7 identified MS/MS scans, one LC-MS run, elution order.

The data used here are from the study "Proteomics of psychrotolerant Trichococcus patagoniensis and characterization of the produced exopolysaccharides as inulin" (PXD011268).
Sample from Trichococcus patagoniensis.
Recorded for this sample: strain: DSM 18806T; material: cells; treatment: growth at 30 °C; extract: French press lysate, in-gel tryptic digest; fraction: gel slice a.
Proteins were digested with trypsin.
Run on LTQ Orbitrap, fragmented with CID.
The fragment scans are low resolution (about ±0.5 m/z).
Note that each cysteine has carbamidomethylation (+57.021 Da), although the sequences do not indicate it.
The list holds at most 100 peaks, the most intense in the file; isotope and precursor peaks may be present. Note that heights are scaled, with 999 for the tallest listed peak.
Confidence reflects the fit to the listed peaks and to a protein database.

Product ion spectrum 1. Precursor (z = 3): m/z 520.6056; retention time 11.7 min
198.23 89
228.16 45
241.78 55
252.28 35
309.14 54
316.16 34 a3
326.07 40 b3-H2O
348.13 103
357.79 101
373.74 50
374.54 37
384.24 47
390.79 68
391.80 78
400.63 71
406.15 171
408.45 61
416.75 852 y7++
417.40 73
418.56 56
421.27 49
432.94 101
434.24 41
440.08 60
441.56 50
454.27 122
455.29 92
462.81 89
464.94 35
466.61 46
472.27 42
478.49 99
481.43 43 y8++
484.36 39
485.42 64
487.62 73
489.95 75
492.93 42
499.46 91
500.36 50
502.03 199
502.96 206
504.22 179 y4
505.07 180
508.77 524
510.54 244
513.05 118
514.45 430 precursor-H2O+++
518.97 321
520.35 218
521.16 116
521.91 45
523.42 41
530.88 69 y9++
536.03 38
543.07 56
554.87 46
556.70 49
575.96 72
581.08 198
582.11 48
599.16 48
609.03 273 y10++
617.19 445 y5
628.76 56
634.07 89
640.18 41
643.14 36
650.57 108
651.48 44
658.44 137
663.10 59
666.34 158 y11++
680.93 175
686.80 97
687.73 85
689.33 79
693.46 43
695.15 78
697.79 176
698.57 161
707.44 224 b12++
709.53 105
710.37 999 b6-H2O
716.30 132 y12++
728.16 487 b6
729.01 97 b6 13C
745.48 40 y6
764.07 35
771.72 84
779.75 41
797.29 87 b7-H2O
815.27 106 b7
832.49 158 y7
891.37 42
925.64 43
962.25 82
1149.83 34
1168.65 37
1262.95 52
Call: EVDRVESKLNNEK
Assignment confidence: near certain
Formula: C64H110N20O25

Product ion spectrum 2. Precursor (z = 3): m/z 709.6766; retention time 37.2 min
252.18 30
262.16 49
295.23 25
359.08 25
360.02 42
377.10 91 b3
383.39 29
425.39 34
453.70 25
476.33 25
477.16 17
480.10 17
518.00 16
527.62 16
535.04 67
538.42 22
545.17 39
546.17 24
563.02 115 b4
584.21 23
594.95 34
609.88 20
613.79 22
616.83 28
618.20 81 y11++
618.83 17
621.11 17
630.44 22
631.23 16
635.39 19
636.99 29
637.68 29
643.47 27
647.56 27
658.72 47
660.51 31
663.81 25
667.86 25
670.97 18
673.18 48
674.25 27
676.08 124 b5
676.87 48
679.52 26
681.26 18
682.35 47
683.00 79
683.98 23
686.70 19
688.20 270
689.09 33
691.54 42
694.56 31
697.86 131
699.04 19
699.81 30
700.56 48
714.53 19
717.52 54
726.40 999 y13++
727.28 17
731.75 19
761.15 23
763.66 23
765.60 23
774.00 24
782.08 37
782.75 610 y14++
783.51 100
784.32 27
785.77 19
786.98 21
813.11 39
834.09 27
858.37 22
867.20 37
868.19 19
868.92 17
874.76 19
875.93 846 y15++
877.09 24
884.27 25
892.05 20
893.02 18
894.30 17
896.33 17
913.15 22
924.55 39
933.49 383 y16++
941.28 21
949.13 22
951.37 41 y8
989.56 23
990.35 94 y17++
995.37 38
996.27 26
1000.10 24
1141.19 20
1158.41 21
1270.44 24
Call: M[Oxidation]NDWLSENGLGEKVISYR
Assignment confidence: near certain
Formula: C92H143N25O31S

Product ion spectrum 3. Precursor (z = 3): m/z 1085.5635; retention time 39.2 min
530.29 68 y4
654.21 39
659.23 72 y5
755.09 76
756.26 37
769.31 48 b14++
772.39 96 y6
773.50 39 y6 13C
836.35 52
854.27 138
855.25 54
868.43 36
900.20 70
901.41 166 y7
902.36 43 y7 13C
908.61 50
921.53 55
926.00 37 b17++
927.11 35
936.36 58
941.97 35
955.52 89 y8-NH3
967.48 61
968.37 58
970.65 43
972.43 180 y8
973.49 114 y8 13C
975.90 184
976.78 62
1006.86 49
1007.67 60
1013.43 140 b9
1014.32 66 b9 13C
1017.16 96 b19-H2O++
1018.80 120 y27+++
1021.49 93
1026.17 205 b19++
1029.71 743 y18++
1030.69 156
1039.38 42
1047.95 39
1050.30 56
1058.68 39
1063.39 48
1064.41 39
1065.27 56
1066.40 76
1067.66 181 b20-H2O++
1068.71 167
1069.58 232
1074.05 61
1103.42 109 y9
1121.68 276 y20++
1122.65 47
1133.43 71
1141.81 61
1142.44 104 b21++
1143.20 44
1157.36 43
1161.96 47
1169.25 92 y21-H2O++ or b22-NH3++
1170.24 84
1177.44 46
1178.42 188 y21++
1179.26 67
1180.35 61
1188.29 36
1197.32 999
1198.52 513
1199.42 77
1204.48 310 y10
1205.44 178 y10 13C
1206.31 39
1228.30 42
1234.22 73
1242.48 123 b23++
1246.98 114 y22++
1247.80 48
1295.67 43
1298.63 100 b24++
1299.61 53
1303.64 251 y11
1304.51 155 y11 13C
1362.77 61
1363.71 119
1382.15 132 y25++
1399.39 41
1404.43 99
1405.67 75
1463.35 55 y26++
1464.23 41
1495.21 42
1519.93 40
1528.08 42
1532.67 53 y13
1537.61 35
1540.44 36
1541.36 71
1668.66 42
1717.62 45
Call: SLEYGVNHLALPKDQGQTVTMAEIEQNIR
Assignment confidence: near certain
Formula: C140H228N40O47S

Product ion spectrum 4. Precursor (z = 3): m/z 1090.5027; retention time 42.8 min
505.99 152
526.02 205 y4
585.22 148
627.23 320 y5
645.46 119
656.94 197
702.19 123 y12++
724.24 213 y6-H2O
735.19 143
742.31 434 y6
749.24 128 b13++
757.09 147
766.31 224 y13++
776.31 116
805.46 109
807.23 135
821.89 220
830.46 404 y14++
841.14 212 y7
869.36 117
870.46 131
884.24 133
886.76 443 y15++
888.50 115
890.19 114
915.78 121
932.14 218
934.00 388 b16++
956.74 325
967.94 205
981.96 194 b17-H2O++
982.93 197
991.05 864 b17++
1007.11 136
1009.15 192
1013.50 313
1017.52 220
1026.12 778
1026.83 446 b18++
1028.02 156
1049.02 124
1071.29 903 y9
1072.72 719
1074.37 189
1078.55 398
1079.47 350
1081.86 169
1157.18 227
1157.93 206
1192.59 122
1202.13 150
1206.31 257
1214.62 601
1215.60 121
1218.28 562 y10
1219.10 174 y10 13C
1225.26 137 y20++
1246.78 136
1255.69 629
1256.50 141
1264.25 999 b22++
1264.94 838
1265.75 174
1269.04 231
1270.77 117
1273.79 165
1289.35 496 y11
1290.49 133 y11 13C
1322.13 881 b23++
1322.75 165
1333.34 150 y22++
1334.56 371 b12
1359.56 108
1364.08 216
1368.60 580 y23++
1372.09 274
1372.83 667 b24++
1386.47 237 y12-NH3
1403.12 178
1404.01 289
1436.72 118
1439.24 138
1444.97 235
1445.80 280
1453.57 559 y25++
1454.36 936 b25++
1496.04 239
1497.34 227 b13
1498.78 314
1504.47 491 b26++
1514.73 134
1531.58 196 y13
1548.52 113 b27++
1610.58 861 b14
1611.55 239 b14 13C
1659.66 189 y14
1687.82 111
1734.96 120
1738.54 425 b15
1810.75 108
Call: MTMAVAESLREDYLQQNAFDDVDTYTSR
Assignment confidence: near certain
Formula: C138H213N37O51S2

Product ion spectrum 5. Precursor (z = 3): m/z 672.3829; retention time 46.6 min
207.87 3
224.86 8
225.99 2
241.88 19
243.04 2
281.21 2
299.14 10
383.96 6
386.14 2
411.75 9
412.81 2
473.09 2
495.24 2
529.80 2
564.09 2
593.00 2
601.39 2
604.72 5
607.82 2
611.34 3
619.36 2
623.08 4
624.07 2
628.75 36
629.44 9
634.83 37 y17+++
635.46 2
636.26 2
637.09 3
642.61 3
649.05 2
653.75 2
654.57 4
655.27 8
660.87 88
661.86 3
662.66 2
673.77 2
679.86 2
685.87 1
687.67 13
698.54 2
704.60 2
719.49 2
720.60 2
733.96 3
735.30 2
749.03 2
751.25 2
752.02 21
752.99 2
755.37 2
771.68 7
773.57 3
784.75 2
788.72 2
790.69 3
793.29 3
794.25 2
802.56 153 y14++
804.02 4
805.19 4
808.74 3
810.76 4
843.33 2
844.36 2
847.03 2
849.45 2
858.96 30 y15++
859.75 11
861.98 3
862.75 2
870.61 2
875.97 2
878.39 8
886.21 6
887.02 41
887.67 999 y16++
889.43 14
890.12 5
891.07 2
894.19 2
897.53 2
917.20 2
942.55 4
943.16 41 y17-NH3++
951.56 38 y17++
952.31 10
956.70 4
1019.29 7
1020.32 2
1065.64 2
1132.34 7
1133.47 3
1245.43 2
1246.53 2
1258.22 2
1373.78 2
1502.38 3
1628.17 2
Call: IQGITEQILTEALMQAKK
Assignment confidence: very likely
Formula: C88H155N23O28S

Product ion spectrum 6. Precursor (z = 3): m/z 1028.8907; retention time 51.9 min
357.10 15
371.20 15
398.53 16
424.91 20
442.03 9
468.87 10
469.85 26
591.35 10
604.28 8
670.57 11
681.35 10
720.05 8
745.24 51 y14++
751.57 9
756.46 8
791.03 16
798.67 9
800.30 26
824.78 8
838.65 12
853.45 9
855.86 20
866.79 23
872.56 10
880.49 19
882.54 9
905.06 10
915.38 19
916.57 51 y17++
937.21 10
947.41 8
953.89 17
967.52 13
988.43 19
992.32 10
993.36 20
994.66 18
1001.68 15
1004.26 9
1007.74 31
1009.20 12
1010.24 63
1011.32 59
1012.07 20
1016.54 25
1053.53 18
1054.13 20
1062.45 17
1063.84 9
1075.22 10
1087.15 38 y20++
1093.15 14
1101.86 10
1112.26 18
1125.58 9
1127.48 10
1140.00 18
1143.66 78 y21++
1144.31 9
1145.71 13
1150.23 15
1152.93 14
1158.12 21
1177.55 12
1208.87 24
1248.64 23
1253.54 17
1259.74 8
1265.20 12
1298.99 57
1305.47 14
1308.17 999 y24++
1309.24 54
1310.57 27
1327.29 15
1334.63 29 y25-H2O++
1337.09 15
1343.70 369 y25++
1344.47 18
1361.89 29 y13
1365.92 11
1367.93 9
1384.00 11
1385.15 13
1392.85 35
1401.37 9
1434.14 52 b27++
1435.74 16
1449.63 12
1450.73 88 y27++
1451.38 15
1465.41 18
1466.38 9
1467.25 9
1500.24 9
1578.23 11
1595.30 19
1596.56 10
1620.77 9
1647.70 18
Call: LADVAPTMLDLLNVEKPAEM[Oxidation]TGESLIVKA
Assignment confidence: very likely
Formula: C135H230N32O45S2

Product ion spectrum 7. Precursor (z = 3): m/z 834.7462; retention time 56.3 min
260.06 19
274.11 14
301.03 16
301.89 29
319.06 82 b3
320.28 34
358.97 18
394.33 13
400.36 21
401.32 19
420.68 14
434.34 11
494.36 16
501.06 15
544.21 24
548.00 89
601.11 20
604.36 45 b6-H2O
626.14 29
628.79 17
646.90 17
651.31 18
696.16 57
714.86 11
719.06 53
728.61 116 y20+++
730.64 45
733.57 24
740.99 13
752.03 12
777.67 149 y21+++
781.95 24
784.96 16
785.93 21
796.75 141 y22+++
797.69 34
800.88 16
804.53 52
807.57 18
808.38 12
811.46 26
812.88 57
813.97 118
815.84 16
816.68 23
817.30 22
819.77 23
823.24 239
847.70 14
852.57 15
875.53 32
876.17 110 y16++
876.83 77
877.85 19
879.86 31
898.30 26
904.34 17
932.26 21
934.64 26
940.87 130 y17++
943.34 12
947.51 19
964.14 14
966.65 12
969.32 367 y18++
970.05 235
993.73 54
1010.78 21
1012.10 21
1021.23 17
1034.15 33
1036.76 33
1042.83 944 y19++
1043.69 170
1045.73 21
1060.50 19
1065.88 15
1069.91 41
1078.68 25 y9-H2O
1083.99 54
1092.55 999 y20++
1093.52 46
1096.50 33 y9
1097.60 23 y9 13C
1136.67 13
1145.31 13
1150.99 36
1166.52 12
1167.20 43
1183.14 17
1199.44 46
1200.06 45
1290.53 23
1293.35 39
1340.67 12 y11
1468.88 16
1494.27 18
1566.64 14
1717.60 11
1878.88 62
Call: NGFVM[Oxidation]GEGAGILMLENLDHALER
Assignment confidence: near certain
Formula: C107H172N30O35S2